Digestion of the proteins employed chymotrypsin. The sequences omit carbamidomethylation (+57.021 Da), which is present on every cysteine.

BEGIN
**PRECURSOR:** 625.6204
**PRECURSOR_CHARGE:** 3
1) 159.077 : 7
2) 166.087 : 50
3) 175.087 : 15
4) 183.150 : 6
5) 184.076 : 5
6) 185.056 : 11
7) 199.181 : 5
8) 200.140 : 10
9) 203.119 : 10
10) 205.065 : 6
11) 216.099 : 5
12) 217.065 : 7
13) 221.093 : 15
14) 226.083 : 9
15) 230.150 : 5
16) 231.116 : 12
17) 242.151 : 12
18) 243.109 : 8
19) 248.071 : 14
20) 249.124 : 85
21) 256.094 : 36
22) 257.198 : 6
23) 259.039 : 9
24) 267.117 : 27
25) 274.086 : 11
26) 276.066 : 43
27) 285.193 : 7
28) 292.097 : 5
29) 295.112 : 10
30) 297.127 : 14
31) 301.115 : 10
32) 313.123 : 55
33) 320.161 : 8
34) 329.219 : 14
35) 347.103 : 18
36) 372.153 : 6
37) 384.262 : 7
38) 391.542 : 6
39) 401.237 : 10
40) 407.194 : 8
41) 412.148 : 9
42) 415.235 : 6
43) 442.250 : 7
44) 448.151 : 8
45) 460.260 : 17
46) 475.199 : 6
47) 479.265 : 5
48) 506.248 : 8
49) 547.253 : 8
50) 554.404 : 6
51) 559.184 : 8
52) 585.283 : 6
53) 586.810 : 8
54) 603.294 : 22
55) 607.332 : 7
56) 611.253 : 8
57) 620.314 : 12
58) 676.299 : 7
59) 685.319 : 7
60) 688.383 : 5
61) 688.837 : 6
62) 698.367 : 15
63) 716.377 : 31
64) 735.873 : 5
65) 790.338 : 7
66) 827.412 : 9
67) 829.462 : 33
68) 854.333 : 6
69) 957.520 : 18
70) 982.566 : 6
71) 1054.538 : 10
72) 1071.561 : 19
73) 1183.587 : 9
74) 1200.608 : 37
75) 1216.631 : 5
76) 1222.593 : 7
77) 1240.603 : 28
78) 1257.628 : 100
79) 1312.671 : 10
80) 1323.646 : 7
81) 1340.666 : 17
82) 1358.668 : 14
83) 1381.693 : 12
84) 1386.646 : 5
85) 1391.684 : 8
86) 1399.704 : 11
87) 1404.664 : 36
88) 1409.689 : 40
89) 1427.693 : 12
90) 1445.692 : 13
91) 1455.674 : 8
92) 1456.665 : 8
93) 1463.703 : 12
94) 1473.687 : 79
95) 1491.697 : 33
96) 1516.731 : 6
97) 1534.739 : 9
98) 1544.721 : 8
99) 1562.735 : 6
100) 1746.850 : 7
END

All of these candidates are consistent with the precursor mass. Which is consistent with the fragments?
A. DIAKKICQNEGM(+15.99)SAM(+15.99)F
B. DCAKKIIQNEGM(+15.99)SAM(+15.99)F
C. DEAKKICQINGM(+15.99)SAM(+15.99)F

DCAKKIIQNEGM(+15.99)SAM(+15.99)F, option B.

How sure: 99%
Peak annotations: 159.077 is int(SA), 166.087 is y1, 200.140 is int(AK), 205.065 is int(GM(+15.99)), 242.151 is int(IQ), 243.109 is int(QN), 248.071 is a2, 249.124 is y2-CH4SO, 257.198 is int(KK), 274.086 is int(GM(+15.99)S-H2O), 276.066 is b2, 292.097 is int(GM(+15.99)S), 295.112 is y2-H2O, 301.115 is int(NEG), 313.123 is y2, 320.161 is y3-CH4SO, 347.103 is b3, 372.153 is int(QNE), 407.194 is y4-CH4SO, 415.235 is b7^2+, 448.151 is int(NEGM(+15.99)), 475.199 is b4, 479.265 is b8^2+, 585.283 is b5-H2O, 603.294 is b5, 611.253 is y6-CH4SO, 620.314 is b11-H2O^2+, 688.383 is a6, 698.367 is b6-H2O, 716.377 is b6, 829.462 is b7, 854.333 is y8-CH4SO, 957.520 is b8, 1054.538 is b9-NH3, 1071.561 is b9, 1183.587 is b10-NH3, 1200.608 is b10, 1240.603 is b11-NH3, 1257.628 is b11, 1340.666 is b12-CH4SO, 1386.646 is b12-H2O, 1404.664 is b12, 1427.693 is b13-CH4SO, 1463.703 is a13, 1473.687 is b13-H2O, 1491.697 is b13, 1534.739 is a14, 1544.721 is b14-H2O, 1562.735 is b14